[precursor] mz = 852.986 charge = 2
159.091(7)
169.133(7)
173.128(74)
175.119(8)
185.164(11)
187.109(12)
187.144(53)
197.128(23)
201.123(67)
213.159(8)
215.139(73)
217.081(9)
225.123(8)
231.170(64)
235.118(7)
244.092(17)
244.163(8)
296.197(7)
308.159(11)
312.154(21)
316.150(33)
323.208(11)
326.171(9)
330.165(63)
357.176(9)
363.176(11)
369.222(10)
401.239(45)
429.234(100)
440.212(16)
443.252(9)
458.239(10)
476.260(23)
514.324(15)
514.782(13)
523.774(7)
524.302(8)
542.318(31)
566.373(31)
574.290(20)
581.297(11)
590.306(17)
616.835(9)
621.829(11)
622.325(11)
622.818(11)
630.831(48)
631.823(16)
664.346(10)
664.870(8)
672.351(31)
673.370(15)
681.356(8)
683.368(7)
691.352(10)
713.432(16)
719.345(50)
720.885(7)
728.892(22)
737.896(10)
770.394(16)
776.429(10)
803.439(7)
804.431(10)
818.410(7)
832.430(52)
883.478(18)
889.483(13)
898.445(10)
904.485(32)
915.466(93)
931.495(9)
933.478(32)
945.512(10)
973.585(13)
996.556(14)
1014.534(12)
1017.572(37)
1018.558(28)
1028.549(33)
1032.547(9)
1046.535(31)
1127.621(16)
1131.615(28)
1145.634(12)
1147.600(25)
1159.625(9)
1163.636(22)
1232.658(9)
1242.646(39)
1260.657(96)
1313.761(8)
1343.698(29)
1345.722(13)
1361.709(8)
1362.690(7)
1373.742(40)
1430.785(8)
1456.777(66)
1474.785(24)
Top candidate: ITDVIPHGAINELTVL
Estimated confidence: fairly high, 90%
Other contenders: none
Mods: none
Matched intensity: 58%
Cleavages seen: 11 of 15
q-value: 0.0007
Peptide ends: one end was not made by the enzyme
Stretches of unproven order: I1-T2, P6-H7, G8-A9, V15-L16
Identified fragments: 429.234: b4; 1260.657: b12; 173.128: int. TV-CO; 215.139: b2; 201.123: int. TV; 1456.777: b14-H2O; 231.170: y2; 330.165: b3; 187.144: a2; 630.831: b12(2+); 401.239: a4; 1373.742: b13; 1242.646: b12-H2O; 1017.572: b10; 316.150: int. TDV; 904.485: b9; 542.318: b5; 1131.615: b11; 1474.785: b14; 476.260: int. PHGAI; 197.128: b2-H2O; 728.892: b14-H2O(2+); 1163.636: y11; 312.154: b3-H2O; 590.306: int. PHGAIN; 244.092: int. NE; 514.324: a5; 1145.634: y11-H2O; 363.176: int. PHGA; 622.325: b12-NH3(2+); 621.829: b12-H2O(2+); 776.429: b7; 737.896: b14(2+); 217.081: int. TD; 357.176: int. INE; 1232.658: a12; 443.252: int. ELTV; 524.302: b5-H2O; 213.159: y2-H2O; 235.118: int. PH

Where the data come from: Digested with trypsin. Mass spectrometer: Orbitrap Exploris 240. Fragmentation method: HCD.